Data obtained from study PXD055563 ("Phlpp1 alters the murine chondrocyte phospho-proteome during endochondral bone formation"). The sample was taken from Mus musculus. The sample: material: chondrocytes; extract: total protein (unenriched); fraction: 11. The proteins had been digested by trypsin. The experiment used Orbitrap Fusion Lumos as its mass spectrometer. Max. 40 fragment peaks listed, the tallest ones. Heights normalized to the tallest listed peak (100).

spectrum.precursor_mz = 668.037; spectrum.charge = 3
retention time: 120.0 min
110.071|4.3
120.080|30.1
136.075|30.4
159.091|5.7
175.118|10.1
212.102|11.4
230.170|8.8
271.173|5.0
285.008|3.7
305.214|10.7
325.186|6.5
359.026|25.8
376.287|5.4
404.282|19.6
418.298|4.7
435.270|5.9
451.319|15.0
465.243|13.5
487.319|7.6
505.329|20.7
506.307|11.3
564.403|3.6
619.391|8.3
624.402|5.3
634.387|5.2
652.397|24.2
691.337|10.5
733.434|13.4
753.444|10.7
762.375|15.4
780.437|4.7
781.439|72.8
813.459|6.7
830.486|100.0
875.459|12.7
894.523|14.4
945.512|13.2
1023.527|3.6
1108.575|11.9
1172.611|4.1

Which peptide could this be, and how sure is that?
[+304.2071]-VTFEIYDPNLAFLR
Confidence: 99%
Alternatives: none in contention

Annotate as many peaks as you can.
imm. F = 120.080, imm. Y = 136.075, y1+ = 175.118, int. PN = 212.102, y2-NH3+ = 271.173, whole tag = 305.214, int. PNL = 325.186, a1+ = 376.287, b1+ = 404.282, y3+ = 435.270, b2-H2O+ = 487.319, b2+ = 505.329, y4+ = 506.307, y5+ = 619.391, a3+ = 624.402, b3-H2O+ = 634.387, b3+ = 652.397, y6+ = 733.434, a4+ = 753.444, b4+ = 781.439, y7-NH3+ = 813.459, y7+ = 830.486, b5+ = 894.523, y8+ = 945.512, y9+ = 1108.575, b7+ = 1172.611

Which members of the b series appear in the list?
b1, b2, b3, b4, b5 and b7.

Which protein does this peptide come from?
1-phosphatidylinositol 4,5-bisphosphate phosphodiesterase gamma-2 (Plcg2, Q8CIH5), residues 1120 to 1133.